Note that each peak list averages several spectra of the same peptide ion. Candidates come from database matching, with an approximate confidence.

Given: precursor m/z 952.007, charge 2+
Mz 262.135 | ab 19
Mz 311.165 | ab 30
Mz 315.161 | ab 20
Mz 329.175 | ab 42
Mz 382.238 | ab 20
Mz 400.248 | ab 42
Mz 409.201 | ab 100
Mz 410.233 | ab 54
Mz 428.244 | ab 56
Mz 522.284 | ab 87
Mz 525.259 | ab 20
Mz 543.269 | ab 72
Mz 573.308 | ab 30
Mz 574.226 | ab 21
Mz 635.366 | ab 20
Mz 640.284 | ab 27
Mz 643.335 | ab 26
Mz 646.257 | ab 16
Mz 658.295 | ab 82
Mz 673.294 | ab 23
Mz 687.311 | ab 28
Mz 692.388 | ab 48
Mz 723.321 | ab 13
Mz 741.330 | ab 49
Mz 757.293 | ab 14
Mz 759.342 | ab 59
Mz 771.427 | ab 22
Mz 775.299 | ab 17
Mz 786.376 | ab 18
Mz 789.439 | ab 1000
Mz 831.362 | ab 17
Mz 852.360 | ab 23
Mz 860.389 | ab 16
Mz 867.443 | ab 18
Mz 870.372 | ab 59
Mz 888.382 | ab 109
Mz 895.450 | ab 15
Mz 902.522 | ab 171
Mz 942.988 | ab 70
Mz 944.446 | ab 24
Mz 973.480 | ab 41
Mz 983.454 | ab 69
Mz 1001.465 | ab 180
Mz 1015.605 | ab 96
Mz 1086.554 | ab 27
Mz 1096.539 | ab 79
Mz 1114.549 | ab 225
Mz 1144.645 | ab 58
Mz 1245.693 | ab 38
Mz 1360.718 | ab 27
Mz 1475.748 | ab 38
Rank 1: LGGTVDDTELIPGLIFDK
How sure: confident
Mods: none
Formula: C86H139N19O29
Calculated mass: 1901.9986 Da
Ion assignments:
Mz 262.135 | ab 19 | annotation y2
Mz 311.165 | ab 30 | annotation b4-H2O
Mz 315.161 | ab 20 | annotation internal-GGTV
Mz 329.175 | ab 42 | annotation b4
Mz 382.238 | ab 20 | annotation unknown
Mz 400.248 | ab 42 | annotation a5
Mz 409.201 | ab 100 | annotation y3
Mz 410.233 | ab 54 | annotation b5-H2O
Mz 428.244 | ab 56 | annotation b5
Mz 522.284 | ab 87 | annotation y4
Mz 525.259 | ab 20 | annotation b6-H2O
Mz 543.269 | ab 72 | annotation b6
Mz 573.308 | ab 30 | annotation unknown
Mz 574.226 | ab 21 | annotation unknown
Mz 635.366 | ab 20 | annotation y5
Mz 640.284 | ab 27 | annotation b7-H2O
Mz 643.335 | ab 26 | annotation internal-PGLIFD
Mz 646.257 | ab 16 | annotation unknown
Mz 658.295 | ab 82 | annotation b7
Mz 673.294 | ab 23 | annotation unknown
Mz 687.311 | ab 28 | annotation unknown
Mz 692.388 | ab 48 | annotation y6
Mz 723.321 | ab 13 | annotation unknown
Mz 741.330 | ab 49 | annotation b8-H2O
Mz 757.293 | ab 14 | annotation unknown
Mz 759.342 | ab 59 | annotation b8
Mz 771.427 | ab 22 | annotation y7-H2O
Mz 775.299 | ab 17 | annotation unknown
Mz 786.376 | ab 18 | annotation unknown
Mz 789.439 | ab 1000 | annotation y7
Mz 831.362 | ab 17 | annotation unknown
Mz 852.360 | ab 23 | annotation unknown
Mz 860.389 | ab 16 | annotation a9
Mz 867.443 | ab 18 | annotation unknown
Mz 870.372 | ab 59 | annotation b9-H2O
Mz 888.382 | ab 109 | annotation b9
Mz 895.450 | ab 15 | annotation y17 2+
Mz 902.522 | ab 171 | annotation y8
Mz 942.988 | ab 70 | annotation parent-H2O 2+
Mz 944.446 | ab 24 | annotation unknown
Mz 973.480 | ab 41 | annotation a10
Mz 983.454 | ab 69 | annotation b10-H2O
Mz 1001.465 | ab 180 | annotation b10
Mz 1015.605 | ab 96 | annotation y9
Mz 1086.554 | ab 27 | annotation a11
Mz 1096.539 | ab 79 | annotation b11-H2O
Mz 1114.549 | ab 225 | annotation b11
Mz 1144.645 | ab 58 | annotation y10
Mz 1245.693 | ab 38 | annotation y11
Mz 1360.718 | ab 27 | annotation y12
Mz 1475.748 | ab 38 | annotation y13

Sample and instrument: Sampled organism(s): Zea mays. Fragmentation used: CID.